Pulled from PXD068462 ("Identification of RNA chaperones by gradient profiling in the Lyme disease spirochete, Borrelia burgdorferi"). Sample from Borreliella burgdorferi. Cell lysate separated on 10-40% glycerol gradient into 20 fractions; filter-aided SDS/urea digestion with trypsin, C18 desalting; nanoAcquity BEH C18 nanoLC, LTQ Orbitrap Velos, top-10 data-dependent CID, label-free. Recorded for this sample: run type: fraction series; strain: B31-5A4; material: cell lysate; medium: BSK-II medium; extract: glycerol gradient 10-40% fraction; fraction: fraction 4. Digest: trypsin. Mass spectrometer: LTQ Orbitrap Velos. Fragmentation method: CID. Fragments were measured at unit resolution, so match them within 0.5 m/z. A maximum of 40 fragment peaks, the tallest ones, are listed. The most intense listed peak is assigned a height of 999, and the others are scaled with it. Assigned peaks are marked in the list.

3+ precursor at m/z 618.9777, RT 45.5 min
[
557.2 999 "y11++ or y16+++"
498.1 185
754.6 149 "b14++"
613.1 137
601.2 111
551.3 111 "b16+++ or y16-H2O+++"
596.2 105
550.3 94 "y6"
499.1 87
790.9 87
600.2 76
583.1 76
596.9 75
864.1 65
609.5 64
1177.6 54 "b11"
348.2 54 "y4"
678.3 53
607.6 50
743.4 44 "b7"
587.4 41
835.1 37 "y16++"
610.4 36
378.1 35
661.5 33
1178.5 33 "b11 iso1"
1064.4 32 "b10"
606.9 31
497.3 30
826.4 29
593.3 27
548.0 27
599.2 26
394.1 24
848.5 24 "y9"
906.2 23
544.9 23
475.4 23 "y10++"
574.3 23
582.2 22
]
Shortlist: {"ADGTRLEYTGIKSDGSGK": "secure"}
PTMs: none | Elemental formula: C77H127N23O30 | Calculated mass: 1853.9119 Da | Mass error: -0.3 ppm | Explained intensity: 51% | Cleavages seen: 8 of 17 | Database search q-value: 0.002 | Protein's organism: Borreliella burgdorferi | Neutral mass: 1853.911 Da | Order taken from the database: A1-D2, G3-E7, S13-D14, G15-K18